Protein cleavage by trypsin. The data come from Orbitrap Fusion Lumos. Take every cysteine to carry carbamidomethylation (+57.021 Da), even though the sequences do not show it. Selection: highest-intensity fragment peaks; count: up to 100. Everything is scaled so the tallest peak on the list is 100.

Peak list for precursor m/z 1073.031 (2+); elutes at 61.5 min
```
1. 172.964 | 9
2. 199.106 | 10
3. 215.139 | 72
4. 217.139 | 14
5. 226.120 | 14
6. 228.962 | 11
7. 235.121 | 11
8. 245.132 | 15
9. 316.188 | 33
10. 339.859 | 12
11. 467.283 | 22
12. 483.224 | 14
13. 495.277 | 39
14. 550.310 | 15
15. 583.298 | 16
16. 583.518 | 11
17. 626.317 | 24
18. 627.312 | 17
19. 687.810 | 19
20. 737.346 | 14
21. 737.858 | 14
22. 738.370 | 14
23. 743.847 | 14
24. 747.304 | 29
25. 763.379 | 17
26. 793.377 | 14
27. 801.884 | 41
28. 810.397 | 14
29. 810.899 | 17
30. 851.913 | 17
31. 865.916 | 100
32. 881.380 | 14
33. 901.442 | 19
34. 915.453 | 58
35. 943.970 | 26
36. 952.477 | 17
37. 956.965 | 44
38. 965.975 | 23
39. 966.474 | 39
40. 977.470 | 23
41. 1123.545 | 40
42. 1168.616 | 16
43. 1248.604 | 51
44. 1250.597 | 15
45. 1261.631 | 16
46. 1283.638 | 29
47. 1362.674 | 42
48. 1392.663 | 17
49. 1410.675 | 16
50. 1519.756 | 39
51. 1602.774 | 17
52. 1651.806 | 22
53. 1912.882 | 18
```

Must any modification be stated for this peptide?
Negative.

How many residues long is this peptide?
Residue count: 18.

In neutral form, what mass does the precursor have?
Take the m/z, subtract 1.00728, multiply what remains by 2, and you get 2144.047 Da.

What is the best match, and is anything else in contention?
LMLHMHVDRDPQEQVTPV
Estimated confidence: 99%

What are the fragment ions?
215.139: y2 | 316.188: y3 | 1168.616: y10 | 1283.638: y11 | 1519.756: y13 | 245.132: b2 | 495.277: b4 | 626.317: b5 | 763.379: b6 | 977.470: b8 | 1248.604: b10 | 737.346: b12++ | 1602.774: b13 | 801.884: b13++ | 865.916: b14++ | 915.453: b15++ | 965.975: b16++ | 793.377: b13-NH3++ | 956.965: b16-H2O++ | 217.139: a2 | 467.283: a4 | 226.120: internal PQ | 483.224: internal PQEQ | 966.474: b16++ 13C

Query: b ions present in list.
b2, b4, b5, b6, b8, b10, b12, b13, b14, b15 and b16.